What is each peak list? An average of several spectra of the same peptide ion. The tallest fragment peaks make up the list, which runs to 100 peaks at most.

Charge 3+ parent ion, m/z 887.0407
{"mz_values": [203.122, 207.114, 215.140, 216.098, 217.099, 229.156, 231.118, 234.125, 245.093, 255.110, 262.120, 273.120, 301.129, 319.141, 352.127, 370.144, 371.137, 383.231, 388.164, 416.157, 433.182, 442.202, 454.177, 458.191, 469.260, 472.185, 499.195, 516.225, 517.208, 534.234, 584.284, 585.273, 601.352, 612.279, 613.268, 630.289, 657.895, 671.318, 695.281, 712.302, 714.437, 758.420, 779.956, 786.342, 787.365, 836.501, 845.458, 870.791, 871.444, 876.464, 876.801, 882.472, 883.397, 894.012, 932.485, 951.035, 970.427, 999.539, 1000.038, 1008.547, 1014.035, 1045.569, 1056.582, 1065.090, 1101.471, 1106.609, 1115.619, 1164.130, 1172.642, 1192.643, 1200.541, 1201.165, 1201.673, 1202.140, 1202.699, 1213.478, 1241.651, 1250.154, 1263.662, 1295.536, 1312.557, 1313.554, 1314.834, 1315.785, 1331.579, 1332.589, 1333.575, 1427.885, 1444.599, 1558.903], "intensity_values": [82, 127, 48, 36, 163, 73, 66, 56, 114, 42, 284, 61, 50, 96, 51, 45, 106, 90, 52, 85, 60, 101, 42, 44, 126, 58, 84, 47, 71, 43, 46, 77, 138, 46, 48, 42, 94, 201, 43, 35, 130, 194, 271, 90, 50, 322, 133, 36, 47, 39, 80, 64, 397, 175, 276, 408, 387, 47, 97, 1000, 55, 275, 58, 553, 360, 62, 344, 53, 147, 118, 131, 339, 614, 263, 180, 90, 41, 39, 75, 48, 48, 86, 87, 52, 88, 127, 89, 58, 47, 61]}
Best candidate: AYENSFSGNQDVM[Oxidation]VMSPDSDFFR, 0.99
PTMs: oxidation on M13; Calculated mass: 2658.1003 Da; Share of listed intensity explained: 16%; Cleavages seen: 10 of 22; Protein: Modulator of FtsH protease HflC (hflC, P0ABC3); Position in protein: 302-324
Fragment ions: 207.114 is a2; 217.099 is b2-H2O; 442.202 is y7++; 469.260 is y3; 584.284 is y4; 671.318 is y5; 712.302 is b6; 786.342 is y6; 883.397 is y7; 1101.471 is y9; 1200.541 is y10; 1213.478 is b11; 1295.536 is b12-NH3; 1312.557 is b12

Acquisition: The sample originates from Escherichia coli. Which fragmentation method? HCD.